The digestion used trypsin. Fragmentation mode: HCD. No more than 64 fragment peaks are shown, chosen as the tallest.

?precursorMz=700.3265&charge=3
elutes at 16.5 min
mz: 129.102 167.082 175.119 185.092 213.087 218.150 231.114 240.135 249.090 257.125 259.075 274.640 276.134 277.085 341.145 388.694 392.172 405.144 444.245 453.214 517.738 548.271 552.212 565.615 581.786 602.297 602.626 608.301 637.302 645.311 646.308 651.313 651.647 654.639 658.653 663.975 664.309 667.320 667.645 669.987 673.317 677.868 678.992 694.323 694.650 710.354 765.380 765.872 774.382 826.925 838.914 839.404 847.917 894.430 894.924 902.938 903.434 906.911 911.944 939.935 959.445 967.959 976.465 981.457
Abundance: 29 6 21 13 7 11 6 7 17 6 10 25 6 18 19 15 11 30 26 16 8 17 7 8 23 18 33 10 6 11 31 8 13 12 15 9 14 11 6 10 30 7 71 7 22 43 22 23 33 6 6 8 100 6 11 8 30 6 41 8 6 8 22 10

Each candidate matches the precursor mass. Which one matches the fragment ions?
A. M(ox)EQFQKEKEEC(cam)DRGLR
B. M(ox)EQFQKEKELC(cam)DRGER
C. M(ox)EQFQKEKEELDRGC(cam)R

Select C (M(ox)EQFQKEKEELDRGC(cam)R).

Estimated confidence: 0.99
Marked peaks: y1+ 175.119, y3+ 392.172, y4+ 548.271, y4++ 274.640, y6++ 388.694, y7++ 453.214, y8++ 517.738, y9++ 581.786, y10++ 646.308, y11++ 710.354, y12++ 774.382, y13++ 847.917, y13+++ 565.615, y14++ 911.944, y14+++ 608.301, y15++ 976.465, y15+++ 651.313, b2+ 277.085, b3+ 405.144, b4+ 552.212, y10-H2O++ 637.302, y12-H2O++ 765.380, y12-NH3++ 765.872, y13-H2O++ 838.914, y13-NH3++ 839.404, y14-H2O++ 902.938, y14-NH3++ 903.434, y15-NH3++ 967.959, b2-CH4SO+ 213.087, b2-H2O+ 259.075, b3-CH4SO+ 341.145, a2+ 249.090, precursor-CH4SO+++ 678.992, precursor-H2O+++ 694.323, precursor-NH3+++ 694.650, internal QF 276.134, y15+++ M+1 651.647